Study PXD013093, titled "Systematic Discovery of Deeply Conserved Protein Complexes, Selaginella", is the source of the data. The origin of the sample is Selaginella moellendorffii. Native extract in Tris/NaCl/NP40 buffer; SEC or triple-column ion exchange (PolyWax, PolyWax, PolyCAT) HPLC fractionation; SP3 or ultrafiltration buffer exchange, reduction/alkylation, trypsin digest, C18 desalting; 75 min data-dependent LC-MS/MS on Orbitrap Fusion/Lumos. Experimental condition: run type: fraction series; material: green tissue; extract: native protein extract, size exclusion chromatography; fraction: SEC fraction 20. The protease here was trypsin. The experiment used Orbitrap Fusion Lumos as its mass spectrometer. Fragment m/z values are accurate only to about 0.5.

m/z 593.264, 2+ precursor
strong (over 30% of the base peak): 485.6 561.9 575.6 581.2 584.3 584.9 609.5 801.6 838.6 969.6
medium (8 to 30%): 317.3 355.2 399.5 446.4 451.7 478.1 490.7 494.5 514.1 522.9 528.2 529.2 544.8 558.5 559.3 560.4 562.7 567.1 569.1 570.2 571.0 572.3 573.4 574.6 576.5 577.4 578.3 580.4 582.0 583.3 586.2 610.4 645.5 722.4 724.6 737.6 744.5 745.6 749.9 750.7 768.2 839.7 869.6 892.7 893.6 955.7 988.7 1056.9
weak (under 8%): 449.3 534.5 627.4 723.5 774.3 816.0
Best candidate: SEMTQYEAAR
Est. probability: 99%
Next best: -
Mods: none; Formula: C48H76N14O19S; Calculated mass: 1184.5132 Da; Share of listed intensity explained: 30%; Bond coverage: 6 of 9; Measured neutral mass: 1184.513 Da
Identified fragments:
317.3: y3
446.4: y4
449.3: b4
485.6: y8(2+)
559.3: b5-H2O
584.3: p-H2O(2+)
609.5: y5
610.4: y5 iso1
722.4: b6-H2O
737.6: y6
838.6: y7
839.7: y7 iso1
869.6: b7
969.6: y8